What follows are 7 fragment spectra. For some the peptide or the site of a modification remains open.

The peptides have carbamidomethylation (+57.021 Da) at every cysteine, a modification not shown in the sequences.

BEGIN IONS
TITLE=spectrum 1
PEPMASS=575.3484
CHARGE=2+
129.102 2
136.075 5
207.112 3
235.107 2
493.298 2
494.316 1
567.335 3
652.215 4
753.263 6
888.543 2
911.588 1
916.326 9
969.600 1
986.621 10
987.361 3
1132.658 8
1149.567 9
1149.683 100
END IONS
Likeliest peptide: FPKRILRGY - 60%
What each peak is: 136.075: imm Y | 493.298: y8-NH3++ | 888.543: y7-NH3 | 911.588: b7 | 1149.683: precursor

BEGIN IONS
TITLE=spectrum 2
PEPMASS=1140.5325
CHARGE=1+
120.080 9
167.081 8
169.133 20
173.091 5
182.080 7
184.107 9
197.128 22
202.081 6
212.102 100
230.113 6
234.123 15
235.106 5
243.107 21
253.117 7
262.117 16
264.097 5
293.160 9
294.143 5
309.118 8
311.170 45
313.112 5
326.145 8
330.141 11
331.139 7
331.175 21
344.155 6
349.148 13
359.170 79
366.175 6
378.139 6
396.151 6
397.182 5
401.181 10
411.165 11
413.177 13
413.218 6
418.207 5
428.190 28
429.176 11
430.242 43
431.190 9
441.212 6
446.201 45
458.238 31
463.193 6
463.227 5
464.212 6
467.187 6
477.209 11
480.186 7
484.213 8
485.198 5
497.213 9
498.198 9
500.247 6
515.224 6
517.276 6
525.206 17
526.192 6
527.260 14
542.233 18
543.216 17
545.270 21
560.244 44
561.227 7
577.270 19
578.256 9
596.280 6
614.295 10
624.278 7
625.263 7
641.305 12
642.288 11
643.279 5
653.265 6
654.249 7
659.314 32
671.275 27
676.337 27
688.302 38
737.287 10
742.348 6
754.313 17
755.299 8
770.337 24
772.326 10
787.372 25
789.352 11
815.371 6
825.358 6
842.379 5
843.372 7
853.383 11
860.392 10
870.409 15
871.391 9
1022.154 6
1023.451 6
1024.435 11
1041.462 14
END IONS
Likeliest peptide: VPNFSNQTAY - 99%
Modified residues: none; Explained intensity: 49%; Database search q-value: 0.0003
What each peak is: 120.080: imm F | 169.133: a2 | 182.080: y1 | 197.128: b2 | 235.106: y2-H2O | 253.117: y2 | 311.170: b3 | 326.145: int(NQT-H2O) | 330.141: int(SNQ) | 331.139: int(NFS-H2O) | 344.155: int(NQT) | 349.148: int(NFS) | 359.170: int(PNF) | 430.242: a4 | 431.190: int(SNQT) | 446.201: int(PNFS) | 458.238: b4 | 463.193: int(NFSN) | 464.212: y4-H2O | 477.209: int(FSNQ) | 517.276: a5 | 527.260: b5-H2O | 545.270: b5 | 560.244: int(PNFSN) | 578.256: y5-H2O | 641.305: b6-H2O | 642.288: b6-NH3 | 659.314: b6 | 688.302: int(PNFSNQ) | 770.337: b7-NH3 | 787.372: b7 | 870.409: b8-H2O | 871.391: b8-NH3 | 1023.451: y9-H2O | 1024.435: y9-NH3 | 1041.462: y9

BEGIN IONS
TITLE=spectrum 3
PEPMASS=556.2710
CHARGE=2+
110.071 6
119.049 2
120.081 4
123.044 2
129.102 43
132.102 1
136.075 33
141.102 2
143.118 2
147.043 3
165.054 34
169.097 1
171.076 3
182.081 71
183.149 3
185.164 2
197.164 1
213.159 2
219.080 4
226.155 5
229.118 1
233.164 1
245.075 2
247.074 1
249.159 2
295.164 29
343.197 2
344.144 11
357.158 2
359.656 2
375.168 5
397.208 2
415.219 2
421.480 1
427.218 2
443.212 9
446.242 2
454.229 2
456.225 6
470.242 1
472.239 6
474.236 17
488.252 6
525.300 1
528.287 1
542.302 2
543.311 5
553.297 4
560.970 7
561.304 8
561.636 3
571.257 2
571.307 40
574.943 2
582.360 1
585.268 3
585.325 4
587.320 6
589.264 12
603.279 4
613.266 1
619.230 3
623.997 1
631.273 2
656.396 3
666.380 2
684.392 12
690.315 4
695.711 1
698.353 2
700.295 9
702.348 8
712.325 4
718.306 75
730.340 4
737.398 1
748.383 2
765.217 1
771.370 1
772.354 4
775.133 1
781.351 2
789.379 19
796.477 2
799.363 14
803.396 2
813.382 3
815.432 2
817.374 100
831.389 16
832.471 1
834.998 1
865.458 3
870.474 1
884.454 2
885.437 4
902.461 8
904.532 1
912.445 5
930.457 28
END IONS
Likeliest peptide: DMKVDEVLY - 99%
Modified residues: none; Explained intensity: 61%; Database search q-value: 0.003
What each peak is: 136.075: imm Y | 182.081: y1 | 185.164: int(VL-CO) | 213.159: int(VL) | 219.080: a2 | 229.118: int(EV) | 245.075: int(DE) | 247.074: b2 | 295.164: y2 | 343.197: int(KVD) | 344.144: int(VDE) | 357.158: b3-H2O | 359.656: b6++ | 375.168: b3 | 443.212: int(VDEV) | 446.242: a4 | 456.225: b4-H2O | 472.239: int(KVDE) | 474.236: b4 | 571.257: b5-H2O | 589.264: b5 | 690.315: a6 | 700.295: b6-H2O | 718.306: b6 | 789.379: a7 | 799.363: b7-H2O | 817.374: b7 | 865.458: y7 | 902.461: a8 | 912.445: b8-H2O | 930.457: b8

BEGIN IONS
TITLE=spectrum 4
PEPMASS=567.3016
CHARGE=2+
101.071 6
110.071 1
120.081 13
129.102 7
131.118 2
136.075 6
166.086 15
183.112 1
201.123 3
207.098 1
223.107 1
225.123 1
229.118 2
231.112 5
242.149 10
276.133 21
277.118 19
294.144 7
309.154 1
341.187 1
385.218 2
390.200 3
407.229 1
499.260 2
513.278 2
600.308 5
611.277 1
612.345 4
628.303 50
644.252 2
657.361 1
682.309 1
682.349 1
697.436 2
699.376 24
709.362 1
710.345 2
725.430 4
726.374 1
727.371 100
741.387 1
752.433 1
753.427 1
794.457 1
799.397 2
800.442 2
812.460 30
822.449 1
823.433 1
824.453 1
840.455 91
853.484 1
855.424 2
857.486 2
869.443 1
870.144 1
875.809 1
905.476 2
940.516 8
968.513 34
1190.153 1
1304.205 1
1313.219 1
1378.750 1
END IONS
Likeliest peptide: DLRNEVLQF - 99%
Modified residues: none; Explained intensity: 87%; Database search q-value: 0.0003
What each peak is: 101.071: imm Q | 120.081: imm F | 166.086: y1 | 201.123: a2 | 229.118: b2 | 242.149: int(LQ) | 276.133: y2-H2O | 277.118: y2-NH3 | 294.144: y2 | 385.218: b3 | 390.200: y3-NH3 | 407.229: y3 | 499.260: b4 | 513.278: int(LRNE) | 600.308: a5 | 611.277: b5-NH3 | 628.303: b5 | 699.376: a6 | 709.362: b6-H2O | 710.345: b6-NH3 | 727.371: b6 | 812.460: a7 | 822.449: b7-H2O | 823.433: b7-NH3 | 840.455: b7 | 905.476: y7 | 940.516: a8 | 968.513: b8

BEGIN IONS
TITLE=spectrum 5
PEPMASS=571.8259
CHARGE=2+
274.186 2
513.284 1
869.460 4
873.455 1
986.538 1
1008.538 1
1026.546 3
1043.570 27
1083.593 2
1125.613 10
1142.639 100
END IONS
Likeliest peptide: RLAHYIDRV - 90%
Modified residues: none; Explained intensity: 72%; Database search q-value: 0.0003
What each peak is: 274.186: y2 | 513.284: b8++ | 869.460: b7 | 873.455: y7 | 986.538: y8 | 1008.538: b8-NH3 | 1142.639: precursor

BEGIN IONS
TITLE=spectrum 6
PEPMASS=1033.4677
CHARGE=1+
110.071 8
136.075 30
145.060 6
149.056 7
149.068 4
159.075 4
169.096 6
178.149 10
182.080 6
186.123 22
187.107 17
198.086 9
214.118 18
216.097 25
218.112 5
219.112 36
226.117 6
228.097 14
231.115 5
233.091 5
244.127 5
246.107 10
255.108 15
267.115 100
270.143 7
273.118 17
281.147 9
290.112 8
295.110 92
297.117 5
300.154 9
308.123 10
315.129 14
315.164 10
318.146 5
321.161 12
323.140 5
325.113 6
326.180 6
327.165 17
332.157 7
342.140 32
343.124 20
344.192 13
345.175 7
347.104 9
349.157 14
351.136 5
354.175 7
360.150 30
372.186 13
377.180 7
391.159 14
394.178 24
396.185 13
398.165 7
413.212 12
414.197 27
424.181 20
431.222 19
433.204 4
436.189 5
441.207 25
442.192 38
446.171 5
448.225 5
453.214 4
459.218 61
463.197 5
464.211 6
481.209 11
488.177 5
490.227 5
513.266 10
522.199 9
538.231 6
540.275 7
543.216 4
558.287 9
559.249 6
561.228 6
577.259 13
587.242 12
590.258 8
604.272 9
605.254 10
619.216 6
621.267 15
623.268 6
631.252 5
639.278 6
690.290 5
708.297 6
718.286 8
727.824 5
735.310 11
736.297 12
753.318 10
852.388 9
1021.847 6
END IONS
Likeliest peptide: YMVSGTNVY - 99%
Modified residues: none; Explained intensity: 38%; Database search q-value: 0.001
What each peak is: 136.075: imm Y | 182.080: y1 | 226.117: int(VSG-H2O) | 228.097: int(SGT-H2O) | 244.127: int(VSG) | 246.107: int(SGT) | 255.108: int(GTN-H2O) | 267.115: a2 | 273.118: int(GTN) | 281.147: y2 | 295.110: b2 | 315.164: int(TNV) | 318.146: int(MVS) | 345.175: int(VSGT) | 360.150: int(SGTN) | 372.186: int(GTNV) | 377.180: y3-H2O | 394.178: b3 | 453.214: a4 | 463.197: b4-H2O | 481.209: b4 | 538.231: b5 | 621.267: b6-H2O | 623.268: y6-NH3 | 639.278: b6 | 735.310: b7-H2O | 736.297: b7-NH3 | 753.318: b7 | 852.388: b8

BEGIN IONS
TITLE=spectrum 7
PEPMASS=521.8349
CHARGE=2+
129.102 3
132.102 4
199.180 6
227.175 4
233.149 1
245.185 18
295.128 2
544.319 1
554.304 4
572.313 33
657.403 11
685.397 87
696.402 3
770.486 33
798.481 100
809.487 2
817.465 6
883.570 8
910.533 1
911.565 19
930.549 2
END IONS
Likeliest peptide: RLSSQLILL - 95%
Modified residues: none; Explained intensity: 92%; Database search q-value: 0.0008
What each peak is: 132.102: y1 | 227.175: y2-H2O | 245.185: y2 | 544.319: a5 | 554.304: b5-H2O | 572.313: b5 | 657.403: a6 | 685.397: b6 | 770.486: a7 | 798.481: b7 | 883.570: a8 | 911.565: b8

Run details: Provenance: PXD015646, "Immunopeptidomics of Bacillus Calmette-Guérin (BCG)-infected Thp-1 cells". Enzyme field: none; sample not digested. Instrument: Orbitrap Fusion Lumos.